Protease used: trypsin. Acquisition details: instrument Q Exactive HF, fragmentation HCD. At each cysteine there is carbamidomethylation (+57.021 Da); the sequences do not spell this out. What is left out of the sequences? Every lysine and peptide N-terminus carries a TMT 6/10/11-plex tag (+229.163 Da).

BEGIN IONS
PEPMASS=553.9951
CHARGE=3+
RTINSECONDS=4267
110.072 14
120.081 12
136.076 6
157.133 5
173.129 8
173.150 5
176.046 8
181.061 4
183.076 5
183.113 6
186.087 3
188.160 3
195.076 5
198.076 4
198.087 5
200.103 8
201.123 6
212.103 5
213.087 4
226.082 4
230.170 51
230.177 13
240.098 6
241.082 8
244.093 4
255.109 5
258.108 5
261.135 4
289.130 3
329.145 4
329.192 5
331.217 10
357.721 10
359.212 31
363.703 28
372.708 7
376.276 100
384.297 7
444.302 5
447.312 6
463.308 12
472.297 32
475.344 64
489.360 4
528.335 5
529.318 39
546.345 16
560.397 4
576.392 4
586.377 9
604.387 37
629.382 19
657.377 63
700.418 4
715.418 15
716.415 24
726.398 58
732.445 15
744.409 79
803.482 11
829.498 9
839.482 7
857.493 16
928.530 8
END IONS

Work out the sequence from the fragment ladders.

The precursor appears at m/z 553.9951 with charge 3+; its neutral mass is 1658.963 Da.

The y ladder begins at 19.018 (water plus a proton) and is read from the C-terminus:
y1 376.276: +357.258 = K(+229.16)
y2 475.344: +99.068 = V
y3 604.387: +129.043 = E
y4 732.445: +128.058 = Q
y5 803.482: +71.037 = A
Beyond the last y ion, up to the whole peptide (MH+): 856.49 = an open gap

Starting from a proton (1.007), the b series reads from the N-terminus:
b1 359.212: +358.205 = E with the terminal +229.16
b2 472.297: +113.085 = L/I
b3 529.318: +57.021 = G
b4 657.377: +128.059 = Q
b5 744.409: +87.032 = S
b6 857.493: +113.084 = L/I
b7 928.530: +71.037 = A

The sequence assigned to this spectrum is ELGQSLAQEVK, and its computed mass is 1658.961 Da. Note that the steps do not separate L from I.

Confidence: 0.99
Peak labels:
173.129  SL-CO internal
183.113  SL-H2O internal
186.087  GQ internal
200.103  AQ internal
201.123  SL internal
230.170  cleaved tag
240.098  QE-H2O internal
258.108  QE internal
329.145  AQE internal
331.217  a1
357.721  y4-H2O++
359.212  b1
376.276  y1
444.302  a2
472.297  b2
475.344  y2
529.318  b3
586.377  y3-H2O
604.387  y3
629.382  a4
657.377  b4
715.418  y4-NH3
716.415  a5
726.398  b5-H2O
732.445  y4
744.409  b5
803.482  y5
829.498  a6
839.482  b6-H2O
857.493  b6
928.530  b7